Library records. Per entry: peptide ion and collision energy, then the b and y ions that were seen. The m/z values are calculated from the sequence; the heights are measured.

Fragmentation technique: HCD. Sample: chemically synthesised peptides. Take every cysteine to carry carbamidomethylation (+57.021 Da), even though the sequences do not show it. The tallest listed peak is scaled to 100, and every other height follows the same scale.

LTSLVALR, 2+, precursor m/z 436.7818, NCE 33
175.119|19 [y1]
215.139|14 [b2]
288.203|4 [y2]
302.171|2 [b3]
359.240|19 [y3]
458.309|41 [y4]
571.393|20 [y5]
658.425|100 [y6]
759.472|37 [y7]

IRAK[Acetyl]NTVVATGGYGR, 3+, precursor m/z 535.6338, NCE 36
175.119|11 [y1]
232.140|6 [y2]
256.171|2 [b4++]
270.192|5 [b2]
305.651|4 [y6++]
313.193|6 [b5++]
363.716|46 [b6++]
395.204|5 [y3]
413.251|4 [b7++]
452.225|23 [y4]
509.247|76 [y5]
511.335|22 [b4]
610.294|71 [y6]
625.378|26 [b5]
681.331|93 [y7]
726.426|65 [b6]
780.400|100 [y8]
825.494|63 [b7]
879.468|5 [y9]
924.562|16 [b8]
995.600|7 [b9]

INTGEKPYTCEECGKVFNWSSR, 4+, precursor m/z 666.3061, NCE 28
175.119|3 [y1]
228.134|32 [b2]
262.151|1 [y2]
329.182|4 [b3]
349.183|7 [y3]
512.272|1 [y8++]
535.262|8 [y4]
540.783|4 [y9++]
553.573|4 [y13+++]
587.256|3 [y14+++]
620.798|20 [y10++]
649.305|11 [y5]
673.961|4 [y16+++]
685.320|15 [y11++]
716.659|11 [y17+++]
759.674|3 [y18+++]
778.681|23 [y19+++]
796.374|20 [y6]
812.363|100 [y20+++]
829.856|19 [y13++]
850.378|70 [y21+++]
880.380|9 [y14++]
895.442|14 [y7]
961.912|4 [y15++]
1010.438|51 [y16++]
1023.537|1 [y8]
1074.485|3 [y17++]
1080.558|4 [y9]
1167.518|3 [y19++]
1240.589|3 [y10]
1369.632|1 [y11]

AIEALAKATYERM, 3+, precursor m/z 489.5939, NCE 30
150.058|4 [y1]
185.128|31 [b2]
306.159|5 [y2]
314.171|21 [b3]
385.208|10 [b4]
435.202|5 [y3]
449.726|17 [y7++]
485.245|20 [y8++]
541.787|19 [y9++]
577.305|37 [y10++]
598.265|10 [y4]
641.827|100 [y11++]
698.369|7 [y12++]
699.313|21 [y5]
770.350|47 [y6]
898.445|22 [y7]
969.482|18 [y8]
1082.566|2 [y9]

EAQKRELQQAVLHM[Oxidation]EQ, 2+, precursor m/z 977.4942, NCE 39
147.076|32 [y1]
201.087|6 [b2]
276.119|7 [y2]
329.146|7 [b3]
423.154|29 [y3]
492.267|8 [b8++]
556.296|14 [b9++]
560.213|40 [y4]
591.815|42 [b10++]
613.342|19 [b5]
641.349|31 [b11++]
673.297|7 [y5]
697.891|12 [b12++]
742.384|17 [b6]
766.421|26 [b13++]
855.468|17 [b7]
983.527|28 [b8]
1111.585|27 [b9]
1182.623|56 [b10]
1281.691|82 [b11]
1394.775|100 [b12]
1531.834|11 [b13]

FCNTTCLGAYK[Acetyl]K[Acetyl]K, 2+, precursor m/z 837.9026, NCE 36
147.113|10 [y1]
308.106|54 [b2]
317.218|100 [y2]
422.149|9 [b3]
487.324|64 [y3]
523.197|5 [b4]
650.387|42 [y4]
721.424|15 [y5]
778.446|67 [y6]
891.530|25 [y7]
1051.560|26 [y8]
1152.608|17 [y9]
1253.656|6 [y10]
1367.699|6 [y11]

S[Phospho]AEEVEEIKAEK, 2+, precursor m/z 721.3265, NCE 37
147.113|31 [y1]
239.043|19 [b2]
276.155|21 [y2]
347.193|67 [y3]
368.085|35 [b3]
423.732|3 [y7++]
473.266|5 [y8++]
475.287|84 [y4]
497.128|7 [b4]
537.787|3 [y9++]
588.372|46 [y5]
602.309|2 [y10++]
637.827|2 [y11++]
717.414|38 [y6]
846.457|100 [y7]
945.525|66 [y8]
1074.568|55 [y9]
1203.610|8 [y10]
1274.647|3 [y11]